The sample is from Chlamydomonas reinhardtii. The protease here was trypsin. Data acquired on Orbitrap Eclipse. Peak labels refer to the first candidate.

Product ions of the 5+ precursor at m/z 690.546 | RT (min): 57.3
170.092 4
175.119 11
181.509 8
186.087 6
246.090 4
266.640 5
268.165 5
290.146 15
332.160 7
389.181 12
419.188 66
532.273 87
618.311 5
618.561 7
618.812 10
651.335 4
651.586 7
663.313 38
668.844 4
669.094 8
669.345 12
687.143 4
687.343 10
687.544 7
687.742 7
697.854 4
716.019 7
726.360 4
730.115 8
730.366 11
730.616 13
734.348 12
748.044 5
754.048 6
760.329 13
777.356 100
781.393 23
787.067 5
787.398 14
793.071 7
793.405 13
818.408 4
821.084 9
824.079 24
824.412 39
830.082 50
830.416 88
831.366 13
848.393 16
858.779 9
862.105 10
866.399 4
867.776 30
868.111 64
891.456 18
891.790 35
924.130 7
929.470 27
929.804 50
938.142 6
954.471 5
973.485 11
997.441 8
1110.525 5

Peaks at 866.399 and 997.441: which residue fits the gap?
With a residue mass of 131.040, methionine (M) matches the gap of 131.042.

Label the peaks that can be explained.
y1 +R (175.119) | y2 +D (290.146) | y3 +E (419.188) | y4 +L (532.273) | y4 2+ (266.640) | y5 +M (663.313) | y5 2+ (332.160) | y6 +N (777.356) | y6 2+ (389.181) | y7 +A (848.393) | b8 (866.399) | b9 +M (997.441) | b10 +L (1110.525) | b14 2+ (734.348) | b18 2+ (954.471) | b20 3+ +HT (716.019) | b22 3+ +LT (787.398) | b23 3+ +Q (830.082) | b24 3+ +L (867.776) | b25 3+ +A (891.456) | b26 3+ +N (929.470) | y6-NH3 (760.329) | y7-NH3 (831.366) | b3-H2O (268.165) | b16-H2O 2+ (830.416) | p-NH3 5+ (687.143) | internal AN (186.087) | internal NM (246.090) | p-NH3 5+ M+1 (687.343) | p-NH3 5+ M+2 (687.544) | p-NH3 5+ M+3 (687.742) | b24 3+ M+1 (868.111) | b25 3+ M+1 (891.790) | b26 3+ M+1 (929.804)

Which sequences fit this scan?
ATLADHEQMLGGKDPLMVHTLTQLANMLEDR (99%)

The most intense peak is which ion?
m/z 777.356 is assigned as y6, that is, the last 6 residues (NMLEDR), charge 1+.

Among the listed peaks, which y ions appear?
y1, y2, y3, y4, y5, y6 and y7.

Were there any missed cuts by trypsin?
n = 1; after K13.